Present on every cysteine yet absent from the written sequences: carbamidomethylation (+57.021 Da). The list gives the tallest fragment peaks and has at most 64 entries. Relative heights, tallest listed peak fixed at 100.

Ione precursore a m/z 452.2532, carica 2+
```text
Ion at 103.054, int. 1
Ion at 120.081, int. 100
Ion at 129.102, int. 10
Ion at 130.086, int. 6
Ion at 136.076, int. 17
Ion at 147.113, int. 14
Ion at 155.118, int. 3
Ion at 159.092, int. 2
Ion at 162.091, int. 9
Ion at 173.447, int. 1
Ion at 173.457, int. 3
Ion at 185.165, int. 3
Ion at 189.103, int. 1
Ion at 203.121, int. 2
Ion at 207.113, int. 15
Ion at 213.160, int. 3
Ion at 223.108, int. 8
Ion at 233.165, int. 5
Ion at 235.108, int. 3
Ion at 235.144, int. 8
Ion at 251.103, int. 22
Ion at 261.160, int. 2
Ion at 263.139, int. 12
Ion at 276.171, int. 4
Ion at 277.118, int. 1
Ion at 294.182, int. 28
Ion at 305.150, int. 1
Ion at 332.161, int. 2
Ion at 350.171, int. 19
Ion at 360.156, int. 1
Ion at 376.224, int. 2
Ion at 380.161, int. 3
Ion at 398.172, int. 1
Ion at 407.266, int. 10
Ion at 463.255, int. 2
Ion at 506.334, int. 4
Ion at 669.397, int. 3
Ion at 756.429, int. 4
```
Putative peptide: FSYVIFK (prob. 0.99)
Chemical formula: C47H66N8O10; Error: +1.8 ppm; Protein match: von Willebrand factor type A domain protein (HMPREF0397_0220, D5RAI5); Residues: 153-159; Species: Fusobacterium nucleatum; Observed mass: 902.492 Da
Peak annotations:
  147.113 y1
  294.182 y2
  407.266 y3
  506.334 y4
  669.397 y5
  756.429 y6
  235.108 b2
  398.172 b3
  129.102 y1-H2O
  130.086 y1-NH3
  276.171 y2-H2O
  380.161 b3-H2O
  207.113 a2
  185.165 internal-VI-CO
  213.160 internal-VI
  223.108 internal-SY-CO
  233.165 internal-IF-CO
  235.144 internal-YV-CO
  251.103 internal-SY
  261.160 internal-IF
  263.139 internal-YV
  332.161 internal-SYV-H2O
  350.171 internal-SYV
  376.224 internal-YVI
  463.255 internal-SYVI
  120.081 Imm-F
  136.076 Imm-Y

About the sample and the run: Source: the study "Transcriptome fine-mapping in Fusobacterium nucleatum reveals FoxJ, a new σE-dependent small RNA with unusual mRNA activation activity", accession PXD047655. The sample comes from Fusobacterium nucleatum subsp. nucleatum ATCC 23726. The sample: strain: ATCC 23726; material: cells; genome: NZ_CP028109.1. Digestion was done with trypsin. Fragment spectra were generated by HCD and measured on Orbitrap Fusion.